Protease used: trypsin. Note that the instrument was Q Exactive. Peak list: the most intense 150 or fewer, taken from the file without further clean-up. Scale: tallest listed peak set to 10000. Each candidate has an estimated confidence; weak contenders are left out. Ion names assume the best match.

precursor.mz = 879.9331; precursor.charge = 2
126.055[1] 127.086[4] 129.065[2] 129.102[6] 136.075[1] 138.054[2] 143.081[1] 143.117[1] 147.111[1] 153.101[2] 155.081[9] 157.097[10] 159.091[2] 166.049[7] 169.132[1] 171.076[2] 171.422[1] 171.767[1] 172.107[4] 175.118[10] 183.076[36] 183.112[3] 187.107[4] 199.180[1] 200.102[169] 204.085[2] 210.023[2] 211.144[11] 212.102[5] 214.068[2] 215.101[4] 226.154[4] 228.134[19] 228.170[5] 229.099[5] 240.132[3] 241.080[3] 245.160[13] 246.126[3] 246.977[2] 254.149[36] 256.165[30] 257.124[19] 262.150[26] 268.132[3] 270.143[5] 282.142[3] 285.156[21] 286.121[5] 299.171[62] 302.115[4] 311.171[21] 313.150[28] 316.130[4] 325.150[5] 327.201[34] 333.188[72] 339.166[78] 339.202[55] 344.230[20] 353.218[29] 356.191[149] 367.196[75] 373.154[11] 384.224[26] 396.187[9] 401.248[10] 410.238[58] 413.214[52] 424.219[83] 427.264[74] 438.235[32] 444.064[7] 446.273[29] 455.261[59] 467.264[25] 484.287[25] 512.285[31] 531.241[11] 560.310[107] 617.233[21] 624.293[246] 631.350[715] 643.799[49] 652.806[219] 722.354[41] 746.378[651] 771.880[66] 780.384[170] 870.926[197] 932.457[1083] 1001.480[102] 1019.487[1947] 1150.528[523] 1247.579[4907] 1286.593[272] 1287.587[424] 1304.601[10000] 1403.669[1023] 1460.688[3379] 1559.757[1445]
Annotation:
y1 +R	175.118
y2 +S	262.150
y3 +A	333.188
y4 +L	446.273
y5 +N	560.310
y6 +A	631.350
y7 +D	746.378
y8 +W	932.457
y9 +S	1019.487
y10 +M	1150.528
y11 +P	1247.579
y11^2+	624.293
y12 +G	1304.601
y12^2+	652.806
y13 +V	1403.669
y14 +G	1460.688
y15 +V	1559.757
y15^2+	780.384
b2 +AQ	200.102
b3 +V	299.171
b4 +G	356.191
b5 +V	455.261
b6 +G	512.285
y9-H2O	1001.480
y12-H2O	1286.593
y12-H2O^2+	643.799
b2-NH3	183.076
b3-NH3	282.142
b4-NH3	339.166
b5-NH3	438.235
a2	172.107
a5	427.264
a6	484.287
precursor-H2O^2+	870.926
int GP-CO	127.086
int VG-CO	129.102
int GP	155.081
int VG	157.097
int QV	228.134
int PM	229.099
int VGP	254.149
int VGV	256.165
int QVG	285.156
int GPM	286.121
int WD	302.115
int GVGP	311.171
int PMS	316.130
int GPMS	373.154
int QVGV	384.224
int PMSWD	617.233
imm(W)	159.091
y12-H2O iso1	1287.587
Putative IDs:
1. AQVGVGPMSWDANLASR | secure, 99%
PTMs: none | Calculated monoisotopic mass: 1757.8519 Da | Precursor error: -0.1 ppm | Cleavages seen: 15 of 16 | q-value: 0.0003 | Observed mass: 1757.852 Da